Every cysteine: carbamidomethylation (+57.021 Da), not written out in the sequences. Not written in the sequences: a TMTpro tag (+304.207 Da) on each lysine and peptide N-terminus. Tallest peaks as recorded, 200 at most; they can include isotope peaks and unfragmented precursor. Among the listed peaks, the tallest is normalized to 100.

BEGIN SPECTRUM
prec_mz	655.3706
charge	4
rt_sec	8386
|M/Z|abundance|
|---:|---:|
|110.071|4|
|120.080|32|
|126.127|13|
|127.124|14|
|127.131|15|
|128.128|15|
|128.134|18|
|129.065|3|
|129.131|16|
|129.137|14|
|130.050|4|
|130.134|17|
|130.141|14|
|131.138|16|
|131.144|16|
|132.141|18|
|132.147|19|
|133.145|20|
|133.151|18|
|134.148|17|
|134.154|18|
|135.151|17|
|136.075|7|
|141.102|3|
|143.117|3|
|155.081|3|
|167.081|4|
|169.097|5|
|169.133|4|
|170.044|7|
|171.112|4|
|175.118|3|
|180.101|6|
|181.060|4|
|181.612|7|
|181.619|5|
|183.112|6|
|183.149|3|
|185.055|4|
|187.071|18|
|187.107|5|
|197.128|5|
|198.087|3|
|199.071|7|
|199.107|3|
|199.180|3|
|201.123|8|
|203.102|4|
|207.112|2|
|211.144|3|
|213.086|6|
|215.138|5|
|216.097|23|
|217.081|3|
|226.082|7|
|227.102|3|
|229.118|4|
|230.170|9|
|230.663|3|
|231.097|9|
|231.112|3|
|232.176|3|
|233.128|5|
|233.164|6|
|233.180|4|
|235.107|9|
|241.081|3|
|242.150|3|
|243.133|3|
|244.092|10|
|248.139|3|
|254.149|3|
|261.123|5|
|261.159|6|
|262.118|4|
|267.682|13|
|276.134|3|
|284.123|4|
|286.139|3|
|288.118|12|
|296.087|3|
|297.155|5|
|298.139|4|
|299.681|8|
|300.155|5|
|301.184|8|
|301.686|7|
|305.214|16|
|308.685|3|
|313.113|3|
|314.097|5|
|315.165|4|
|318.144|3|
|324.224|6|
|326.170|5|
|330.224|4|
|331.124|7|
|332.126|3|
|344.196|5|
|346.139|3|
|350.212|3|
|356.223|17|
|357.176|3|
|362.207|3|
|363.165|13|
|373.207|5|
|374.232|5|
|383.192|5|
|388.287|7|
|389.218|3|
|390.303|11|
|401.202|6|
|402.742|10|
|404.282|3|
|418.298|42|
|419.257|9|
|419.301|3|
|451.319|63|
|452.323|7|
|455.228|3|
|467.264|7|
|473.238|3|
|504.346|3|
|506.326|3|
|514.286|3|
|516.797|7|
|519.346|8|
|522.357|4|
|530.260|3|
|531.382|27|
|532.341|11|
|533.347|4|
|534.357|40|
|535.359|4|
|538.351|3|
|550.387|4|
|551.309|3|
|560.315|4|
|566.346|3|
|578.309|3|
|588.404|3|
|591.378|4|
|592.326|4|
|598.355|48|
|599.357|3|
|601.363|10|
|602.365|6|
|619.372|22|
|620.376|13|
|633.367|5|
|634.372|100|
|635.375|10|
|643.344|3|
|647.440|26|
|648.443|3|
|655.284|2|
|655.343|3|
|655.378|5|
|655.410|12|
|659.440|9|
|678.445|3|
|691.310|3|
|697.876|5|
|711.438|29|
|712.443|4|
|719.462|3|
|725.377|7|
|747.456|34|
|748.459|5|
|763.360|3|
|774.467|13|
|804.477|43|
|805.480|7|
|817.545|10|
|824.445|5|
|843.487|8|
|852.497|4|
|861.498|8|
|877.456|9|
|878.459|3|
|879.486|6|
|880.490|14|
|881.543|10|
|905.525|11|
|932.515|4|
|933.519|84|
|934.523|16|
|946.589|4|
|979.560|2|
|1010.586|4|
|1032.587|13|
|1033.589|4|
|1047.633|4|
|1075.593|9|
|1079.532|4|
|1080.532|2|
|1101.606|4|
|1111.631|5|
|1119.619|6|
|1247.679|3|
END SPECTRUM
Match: ITDIGEVSQFLTEGIIM[Oxidation]K (very high, 99%)
Modified residues: oxidation on M17
Formula: C105[13C]14H198N22[15N]4O36S
Backbone bonds with an ion: 15 of 17
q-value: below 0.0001
Precursor neutral mass: 2617.453 Da
Residues whose order the peaks leave open: F10-L11, G14-I15
Peak identities: 120.080 -> imm F; 126.127 -> reporter ion; 127.124 -> reporter ion; 127.131 -> reporter ion; 128.128 -> reporter ion; 128.134 -> reporter ion; 129.131 -> reporter ion; 129.137 -> reporter ion; 130.134 -> reporter ion; 130.141 -> reporter ion; 131.138 -> reporter ion; 131.144 -> reporter ion; 132.141 -> reporter ion; 132.147 -> reporter ion; 133.145 -> reporter ion; 133.151 -> reporter ion; 134.148 -> reporter ion; 134.154 -> reporter ion; 135.151 -> reporter ion; 143.117 -> int IG-CO; 169.097 -> int VS-H2O; 171.112 -> int IG; 187.071 -> int GE; 187.107 -> int VS; 197.128 -> int LT-H2O; 198.087 -> int SQ-H2O; 199.071 -> int TD-H2O; 201.123 -> int DI-CO; 203.102 -> int TE-CO; 213.086 -> int TE-H2O; 215.138 -> int LT; 216.097 -> int SQ; 217.081 -> int TD; 229.118 -> int DI; 231.097 -> int TE; 233.164 -> int FL-CO; 248.139 -> int QF-CO; 261.159 -> int FL; 267.682 -> y2-CH4SO 2+; 276.134 -> int QF; 286.139 -> int DIG; 288.118 -> int TEG; 297.155 -> int VSQ-H2O; 299.681 -> y2 2+; 300.155 -> int IGE; 305.214 -> whole tag; 315.165 -> int VSQ; 324.224 -> y3-CH4SO 2+; 344.196 -> int FLT-H2O; 356.223 -> y3 2+; 362.207 -> int FLT; 363.165 -> int SQF; 389.218 -> int QFL; 390.303 -> a1; 401.202 -> int LTEG; 418.298 -> b1; 419.301 -> b1 isotope; 451.319 -> y1; 452.323 -> y1 isotope; 519.346 -> b2; 534.357 -> y2-CH4SO; 535.359 -> y2-CH4SO isotope; 598.355 -> y2; 599.357 -> y2 isotope; 634.372 -> b3; 635.375 -> b3 isotope; 647.440 -> y3-CH4SO; 648.443 -> y3-CH4SO isotope; 711.438 -> y3; 712.443 -> y3 isotope; 719.462 -> a4; 747.456 -> b4; 748.459 -> b4 isotope; 804.477 -> b5; 805.480 -> b5 isotope; 817.545 -> y5-CH4SO; 881.543 -> y5; 905.525 -> a6; 933.519 -> b6; 934.523 -> b6 isotope; 946.589 -> y6-CH4SO; 1010.586 -> y6; 1032.587 -> b7; 1033.589 -> b7 isotope; 1047.633 -> y7-CH4SO; 1101.606 -> b8-H2O; 1111.631 -> y7; 1119.619 -> b8; 1247.679 -> b9

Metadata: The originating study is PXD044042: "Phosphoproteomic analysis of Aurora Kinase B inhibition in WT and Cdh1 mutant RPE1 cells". organism=Homo sapiens. The study asks how inhibition of Aurora kinase B with barasertib changes protein phosphorylation in wild-type and Cdh1 mutant RPE1 cells. Conditions were multiplexed with TMT16 labelling, and phosphopeptides were enriched and analysed; both runs hold the pooled labelled mix. Experimental condition: strain: RPE1; material: cells; tmt mix: wild type and Cdh1 mutant, barasertib and untreated. Digested with trypsin. The measurements used Orbitrap Eclipse as the mass spectrometer and HCD for fragmentation.